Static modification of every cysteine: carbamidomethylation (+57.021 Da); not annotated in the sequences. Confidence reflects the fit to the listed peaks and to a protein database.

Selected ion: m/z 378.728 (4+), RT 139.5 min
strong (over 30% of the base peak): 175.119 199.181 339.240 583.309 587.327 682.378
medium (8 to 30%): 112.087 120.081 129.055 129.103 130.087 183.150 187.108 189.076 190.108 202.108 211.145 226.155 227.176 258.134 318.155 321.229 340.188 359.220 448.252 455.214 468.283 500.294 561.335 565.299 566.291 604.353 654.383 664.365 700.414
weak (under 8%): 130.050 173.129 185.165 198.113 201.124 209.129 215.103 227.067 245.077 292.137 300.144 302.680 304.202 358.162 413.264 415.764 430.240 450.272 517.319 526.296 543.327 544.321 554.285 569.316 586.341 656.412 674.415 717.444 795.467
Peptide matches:
1. KPIEDVLLSSVRR (very high, 99%)
Modifications: none
Molecular formula: C66H118N20O20
Calculated mass: 1510.8831 Da
Intensity explained: 72%
Protein match: Phosducin-like protein 3 (PDCL3, Q9H2J4)
Protein's organism: Homo sapiens
Neutral mass: 1510.883 Da
Order not fixed by the main ion series: K1-P2, S10-R12
What each peak is:
  112.087 imm(R-17)
  173.129 internal LS-28
  175.119 y1
  183.150 internal PI-28
  187.108 internal SV
  199.181 internal LL-28
  201.124 internal LS
  209.129 b2-17
  211.145 internal PI
  215.103 internal DV
  226.155 b2
  227.067 internal ED-18
  227.176 internal LL
  245.077 internal ED
  302.680 y5^2+
  321.229 b3-18
  339.240 b3
  340.188 internal PIE
  358.162 internal IED
  359.220 y6^2+
  413.264 y3-17
  415.764 y7^2+
  430.240 internal SSVR
  450.272 b4-18
  455.214 internal PIED
  468.283 b4
  500.294 y4-17
  517.319 y4
  554.285 internal PIEDV
  565.299 b5-18
  583.309 b5
  586.341 y5-18
  587.327 y10^2+
  604.353 y5
  654.383 a6
  664.365 b6-18
  682.378 b6
  700.414 y6-17
  717.444 y6
  795.467 b7

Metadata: Source organism: Homo sapiens. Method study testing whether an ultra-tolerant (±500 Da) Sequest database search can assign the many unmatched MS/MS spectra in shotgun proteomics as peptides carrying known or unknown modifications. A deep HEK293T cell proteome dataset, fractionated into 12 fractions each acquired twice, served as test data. Conditions of this sample: strain: HEK293T; material: cells; method: Q Exactive, data-dependent MS/MS. The protease used was trypsin. Precursor fragmentation: HCD.